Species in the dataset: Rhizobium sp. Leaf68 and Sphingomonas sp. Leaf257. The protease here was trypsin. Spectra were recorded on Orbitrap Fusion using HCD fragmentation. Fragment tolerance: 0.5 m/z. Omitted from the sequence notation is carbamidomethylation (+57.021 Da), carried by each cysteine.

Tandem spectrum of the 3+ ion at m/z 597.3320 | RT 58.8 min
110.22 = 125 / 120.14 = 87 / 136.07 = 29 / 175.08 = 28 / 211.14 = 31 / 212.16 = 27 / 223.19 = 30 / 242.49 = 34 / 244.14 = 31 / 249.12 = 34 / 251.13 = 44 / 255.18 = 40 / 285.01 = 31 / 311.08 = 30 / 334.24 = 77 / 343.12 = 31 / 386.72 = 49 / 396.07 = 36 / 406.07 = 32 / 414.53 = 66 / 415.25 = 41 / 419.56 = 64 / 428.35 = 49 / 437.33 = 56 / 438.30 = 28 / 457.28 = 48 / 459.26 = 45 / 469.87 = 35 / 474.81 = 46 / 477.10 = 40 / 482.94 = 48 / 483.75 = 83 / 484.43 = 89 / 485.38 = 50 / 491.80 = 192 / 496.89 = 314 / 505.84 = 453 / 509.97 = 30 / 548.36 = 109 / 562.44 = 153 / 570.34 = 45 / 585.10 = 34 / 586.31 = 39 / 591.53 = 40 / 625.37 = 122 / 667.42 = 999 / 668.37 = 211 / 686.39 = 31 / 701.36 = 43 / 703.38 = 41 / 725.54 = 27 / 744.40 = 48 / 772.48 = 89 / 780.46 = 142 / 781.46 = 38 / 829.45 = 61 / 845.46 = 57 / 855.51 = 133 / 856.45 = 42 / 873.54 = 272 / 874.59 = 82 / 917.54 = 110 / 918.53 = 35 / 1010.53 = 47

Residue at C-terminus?
R, that is, arginine.

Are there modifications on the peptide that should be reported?
No, none to report.

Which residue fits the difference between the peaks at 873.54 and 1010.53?
gap=136.99; residue=histidine (H); residue mass=137.06

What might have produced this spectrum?
RLGSPNFTHLPINAPR
Probability: 99%

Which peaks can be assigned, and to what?
110.22 → immonium H
120.14 → immonium F
175.08 → y1
255.18 → y2-NH3
386.72 → b7++
437.33 → b8++
457.28 → y4
459.26 → y8++
496.89 → b9-H2O++
505.84 → b9++
509.97 → y9++
562.44 → b10++
570.34 → y5
625.37 → b6
667.42 → y6
668.37 → y6 isotope
772.48 → b7
780.46 → y7
781.46 → y7 isotope
855.51 → b8-H2O
873.54 → b8
874.59 → b8 isotope
917.54 → y8
918.53 → y8 isotope
1010.53 → b9

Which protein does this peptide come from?
Catalase (HKX05_19820, A0A7Y7QYC4, Sphingomonas sanguinis), residues 397 to 412.

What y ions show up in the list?
y1, y4, y5, y6, y7, y8 and y9.